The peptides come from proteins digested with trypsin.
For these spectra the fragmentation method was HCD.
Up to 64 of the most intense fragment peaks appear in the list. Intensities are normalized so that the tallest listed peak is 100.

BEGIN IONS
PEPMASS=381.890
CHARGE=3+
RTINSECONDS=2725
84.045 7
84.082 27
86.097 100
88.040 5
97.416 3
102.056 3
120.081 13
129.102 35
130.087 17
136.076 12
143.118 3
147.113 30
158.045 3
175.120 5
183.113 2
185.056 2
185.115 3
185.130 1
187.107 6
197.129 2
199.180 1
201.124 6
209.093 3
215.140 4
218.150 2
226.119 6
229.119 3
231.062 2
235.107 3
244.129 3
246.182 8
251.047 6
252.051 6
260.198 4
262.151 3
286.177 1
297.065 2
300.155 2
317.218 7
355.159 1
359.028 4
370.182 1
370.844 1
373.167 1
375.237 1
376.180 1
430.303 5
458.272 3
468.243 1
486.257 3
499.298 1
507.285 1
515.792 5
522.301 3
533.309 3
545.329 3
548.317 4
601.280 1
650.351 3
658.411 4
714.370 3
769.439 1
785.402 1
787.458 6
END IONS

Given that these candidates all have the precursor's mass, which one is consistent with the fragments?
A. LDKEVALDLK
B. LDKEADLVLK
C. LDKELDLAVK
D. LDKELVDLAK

The answer is C. Matches (b and y ions) = 9 for A, 9 for B, 11 for C and 9 for D.

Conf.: very high, 99%
Explained peaks:
147.113 y1 +K
246.182 y2 +V
317.218 y3 +A
430.303 y4 +L
545.329 y5 +D
658.411 y6 +L
787.458 y7 +E
515.792 y9++ +DK
229.119 b2 +LD
486.257 b4 +KE
714.370 b6 +LD
129.102 y1-H2O
130.087 y1-NH3
769.439 y7-H2O
507.285 y9-NH3++
468.243 b4-H2O
201.124 a2
185.130 int. LA
244.129 int. DK
300.155 int. DLA
84.045 immonium E-H2O
84.082 immonium K-NH3
86.097 immonium L/I
88.040 immonium D
102.056 immonium E